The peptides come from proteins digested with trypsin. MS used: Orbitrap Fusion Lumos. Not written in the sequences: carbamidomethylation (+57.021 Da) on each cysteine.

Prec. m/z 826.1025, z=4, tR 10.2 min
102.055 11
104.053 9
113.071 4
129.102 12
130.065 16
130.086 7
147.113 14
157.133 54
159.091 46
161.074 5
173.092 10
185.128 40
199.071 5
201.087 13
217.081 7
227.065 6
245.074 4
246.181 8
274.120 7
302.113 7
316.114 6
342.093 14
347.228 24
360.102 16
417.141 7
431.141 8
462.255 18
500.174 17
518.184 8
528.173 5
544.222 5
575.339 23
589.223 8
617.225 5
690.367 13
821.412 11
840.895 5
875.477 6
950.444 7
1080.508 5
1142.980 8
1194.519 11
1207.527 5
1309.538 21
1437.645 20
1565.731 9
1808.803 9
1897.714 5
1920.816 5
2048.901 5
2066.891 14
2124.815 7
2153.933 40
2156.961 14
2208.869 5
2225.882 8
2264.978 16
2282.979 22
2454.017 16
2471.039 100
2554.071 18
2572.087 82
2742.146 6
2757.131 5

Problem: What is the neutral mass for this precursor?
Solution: The neutral mass is 3300.381 Da, from (m/z − 1.00728) × 4.

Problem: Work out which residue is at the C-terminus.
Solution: K = lysine.

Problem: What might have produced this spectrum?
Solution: LAEDDWTGMESEEENKKDDEEMDIDTVK, 99%

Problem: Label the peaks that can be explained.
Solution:
- Imm-E, 102.055
- Imm-M, 104.053
- y1-H2O, 129.102
- y1-NH3, 130.086
- y1, 147.113
- a2, 157.133
- Imm-W, 159.091
- internal AE-CO, 173.092
- b2, 185.128
- internal ES-H2O, 199.071
- internal AE, 201.087
- internal ES, 217.081
- y2, 246.181
- internal DW-CO, 274.120
- internal DW, 302.113
- internal AED, 316.114
- internal EDD-H2O, 342.093
- y3, 347.228
- internal EDD, 360.102
- internal DDW, 417.141
- internal AEDD, 431.141
- y4, 462.255
- internal DDWT, 518.184
- b5, 544.222
- y5, 575.339
- y6, 690.367
- y7, 821.412
- y8, 950.444
- y10, 1194.519
- y11, 1309.538
- y12, 1437.645
- y13, 1565.731
- y15, 1808.803
- y16-NH3, 1920.816
- y17-H2O, 2048.901
- y17, 2066.891
- y18, 2153.933
- y19-H2O, 2264.978
- y19, 2282.979
- y21-NH3, 2454.017
- y21, 2471.039
- y22-H2O, 2554.071
- y22, 2572.087

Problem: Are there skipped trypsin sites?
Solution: Count: 2. Location: after K16 and K17.

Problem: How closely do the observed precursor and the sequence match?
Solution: That is an error of 0.0 ppm, since the calculated m/z is 826.1025.

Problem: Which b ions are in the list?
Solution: b2 and b5.

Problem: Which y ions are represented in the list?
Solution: y1, y2, y3, y4, y5, y6, y7, y8, y10, y11, y12, y13, y15, y17, y18, y19, y21 and y22.